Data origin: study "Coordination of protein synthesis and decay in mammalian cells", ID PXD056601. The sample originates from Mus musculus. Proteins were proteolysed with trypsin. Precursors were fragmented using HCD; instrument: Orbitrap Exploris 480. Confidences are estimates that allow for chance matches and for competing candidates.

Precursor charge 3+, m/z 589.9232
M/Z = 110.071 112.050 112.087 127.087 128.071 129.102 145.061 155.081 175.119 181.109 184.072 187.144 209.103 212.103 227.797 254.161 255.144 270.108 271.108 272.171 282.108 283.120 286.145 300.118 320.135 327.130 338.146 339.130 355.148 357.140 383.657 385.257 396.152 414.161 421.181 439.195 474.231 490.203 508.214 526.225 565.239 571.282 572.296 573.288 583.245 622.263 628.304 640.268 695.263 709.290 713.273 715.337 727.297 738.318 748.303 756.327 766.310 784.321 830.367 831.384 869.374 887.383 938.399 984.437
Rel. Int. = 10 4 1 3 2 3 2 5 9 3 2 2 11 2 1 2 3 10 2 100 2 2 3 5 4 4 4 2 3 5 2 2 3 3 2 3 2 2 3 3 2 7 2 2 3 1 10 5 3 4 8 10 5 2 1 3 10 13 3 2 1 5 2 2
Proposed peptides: {"HAETSGGSGPGDSGPSDPR": "99%"}
Modified residues: none | Calculated mass: 1766.7456 Da | Explained intensity: 87% | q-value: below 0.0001 | Protein match: Zinc finger CCCH domain-containing protein 4 (Zc3h4, Q6ZPZ3) | Residues: 882-900
Assigned peaks:
* 110.071 = imm H
* 112.087 = imm R-NH3
* 127.087 = internal GP-CO
* 145.061 = internal SG
* 155.081 = internal GP
* 175.119 = y1
* 181.109 = a2
* 209.103 = b2
* 212.103 = internal GPG
* 254.161 = y2-H2O
* 255.144 = y2-NH3
* 270.108 = internal PGD
* 272.171 = y2
* 282.108 = internal PSD-H2O
* 283.120 = b6-H2O++
* 286.145 = y5++
* 300.118 = internal PSD
* 320.135 = b3-H2O
* 327.130 = internal GPGD
* 338.146 = b3
* 355.148 = b8-H2O++
* 357.140 = internal PGDS
* 383.657 = b9-H2O++
* 414.161 = internal PGDSG
* 421.181 = b4-H2O
* 439.195 = b4
* 474.231 = y4
* 508.214 = b5-H2O
* 526.225 = b5
* 565.239 = b6-H2O
* 571.282 = y5
* 583.245 = b6
* 622.263 = b7-H2O
* 628.304 = y6
* 640.268 = b7
* 709.290 = b8-H2O
* 715.337 = y7
* 727.297 = b8
* 756.327 = a9
* 766.310 = b9-H2O
* 784.321 = b9
* 830.367 = y8
* 869.374 = y9-H2O
* 887.383 = y9
* 938.399 = b11
* 984.437 = y10